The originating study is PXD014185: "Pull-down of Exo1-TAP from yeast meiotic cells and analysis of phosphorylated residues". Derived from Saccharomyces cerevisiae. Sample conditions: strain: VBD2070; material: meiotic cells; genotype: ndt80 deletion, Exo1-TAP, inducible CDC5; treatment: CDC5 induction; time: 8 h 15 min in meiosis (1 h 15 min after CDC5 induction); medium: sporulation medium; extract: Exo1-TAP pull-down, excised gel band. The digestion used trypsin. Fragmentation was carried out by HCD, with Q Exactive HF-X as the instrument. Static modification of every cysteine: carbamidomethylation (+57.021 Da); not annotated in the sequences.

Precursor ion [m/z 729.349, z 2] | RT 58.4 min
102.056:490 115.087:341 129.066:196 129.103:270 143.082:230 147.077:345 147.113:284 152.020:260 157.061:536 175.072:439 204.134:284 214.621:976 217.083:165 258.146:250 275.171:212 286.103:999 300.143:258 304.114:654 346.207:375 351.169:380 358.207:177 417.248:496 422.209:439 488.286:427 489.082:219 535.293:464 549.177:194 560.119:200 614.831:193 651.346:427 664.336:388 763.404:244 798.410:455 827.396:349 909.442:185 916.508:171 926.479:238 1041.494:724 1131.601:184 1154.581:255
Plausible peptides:
#1 SSELDQFYAAAQK (confidence 99%)
Mods: none
Matched intensity: 61%
Bond coverage: 11 of 12
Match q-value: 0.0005
Protein: Activator of SKN7 protein 10 (ASK10, P48361)
Residues: 671-683
Taxon: Saccharomyces cerevisiae
Neutral mass: 1456.683 Da
Ions assigned:
102.056 490 imm E
115.087 341 internal AA-CO
129.066 196 ?
129.103 270 y1-H2O
143.082 230 internal AA
147.077 345 a2
147.113 284 y1
152.020 260 ?
157.061 536 b2-H2O
175.072 439 b2
204.134 284 ?
214.621 976 ?
217.083 165 internal SE
258.146 250 y2-NH3
275.171 212 y2
286.103 999 b3-H2O
300.143 258 ?
304.114 654 b3
346.207 375 y3
351.169 380 ?
358.207 177 ?
417.248 496 y4
422.209 439 ?
488.286 427 y5
489.082 219 ?
535.293 464 ?
549.177 194 ?
560.119 200 ?
614.831 193 ?
651.346 427 y6
664.336 388 ?
763.404 244 ?
798.410 455 y7
827.396 349 ?
909.442 185 y8-NH3
916.508 171 ?
926.479 238 y8
1041.494 724 y9
1131.601 184 ?
1154.581 255 y10